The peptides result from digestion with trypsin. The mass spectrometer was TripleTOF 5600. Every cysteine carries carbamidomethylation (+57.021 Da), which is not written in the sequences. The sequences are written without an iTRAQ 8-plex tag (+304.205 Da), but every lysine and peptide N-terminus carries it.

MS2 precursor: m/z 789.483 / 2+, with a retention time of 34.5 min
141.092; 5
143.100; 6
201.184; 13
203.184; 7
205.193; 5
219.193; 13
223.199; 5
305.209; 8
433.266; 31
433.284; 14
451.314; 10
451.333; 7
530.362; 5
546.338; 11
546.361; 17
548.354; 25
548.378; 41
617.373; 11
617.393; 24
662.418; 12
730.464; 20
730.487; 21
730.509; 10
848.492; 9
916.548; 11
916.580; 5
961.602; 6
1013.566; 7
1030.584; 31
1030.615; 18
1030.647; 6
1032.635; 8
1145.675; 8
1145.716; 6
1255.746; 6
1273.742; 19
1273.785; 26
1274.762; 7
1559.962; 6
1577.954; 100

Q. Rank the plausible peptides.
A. QLALWNPK (prob. 99%)

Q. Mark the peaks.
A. b1 = 433.266, y1 = 451.314, y2-H2O = 530.362, b2 = 546.361, y2 = 548.378, b3 = 617.393, y3 = 662.418, b4 = 730.487, y4 = 848.492, b5 = 916.548, b6-NH3 = 1013.566, b6 = 1030.584, y6 = 1032.635, y7 = 1145.716

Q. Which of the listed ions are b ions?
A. b1, b2, b3, b4, b5 and b6.